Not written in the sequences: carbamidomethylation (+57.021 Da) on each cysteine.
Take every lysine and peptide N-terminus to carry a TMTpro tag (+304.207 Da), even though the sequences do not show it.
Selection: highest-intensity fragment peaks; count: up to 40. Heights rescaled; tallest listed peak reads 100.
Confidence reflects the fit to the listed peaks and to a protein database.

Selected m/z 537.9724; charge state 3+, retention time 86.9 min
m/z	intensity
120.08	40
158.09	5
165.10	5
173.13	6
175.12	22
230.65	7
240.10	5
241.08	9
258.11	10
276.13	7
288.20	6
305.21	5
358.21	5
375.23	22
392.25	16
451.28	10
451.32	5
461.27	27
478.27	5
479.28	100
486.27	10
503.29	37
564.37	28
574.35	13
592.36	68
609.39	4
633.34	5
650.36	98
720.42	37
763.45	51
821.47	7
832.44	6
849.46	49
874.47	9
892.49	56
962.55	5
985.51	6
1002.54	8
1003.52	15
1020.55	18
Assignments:
175.12	y1 +R
288.20	y2 +I
375.23	y3 +S
503.29	y4 +Q
650.36	y5 +F
763.45	y6 +L
892.49	y7 +E
1020.55	y8 +Q
392.25	b1 +S
479.28	b2 +S
592.36	b3 +I
720.42	b4 +Q
849.46	b5 +E
962.55	b6 +L
158.09	y1-NH3
358.21	y3-NH3
486.27	y4-NH3
633.34	y5-NH3
874.47	y7-H2O
1002.54	y8-H2O
1003.52	y8-NH3
461.27	b2-H2O
574.35	b3-H2O
832.44	b5-NH3
451.28	a2
564.37	a3
821.47	a5
240.10	internal QE-H2O
258.11	internal QE
276.13	internal FQ
120.08	imm(F)
305.21	intact tag
Likeliest peptide: SSIQELFQSIR
Certainty: very high, 99%
Runners-up: none found
Modified residues: only the fixed ones; Formula: C65[13C]7H119N17[15N]2O22; Calculated mass: 1610.8953 Da; Matched intensity: 94%; Order taken from the database: none

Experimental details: This sample is of Rattus norvegicus origin. Recorded for this sample: material: hippocampus; time: young adult (8 weeks old at start); tmt mix: ethanol gavage and water gavage rats; fraction: 14. The enzyme used for digestion was trypsin. Instrument = Q Exactive HF.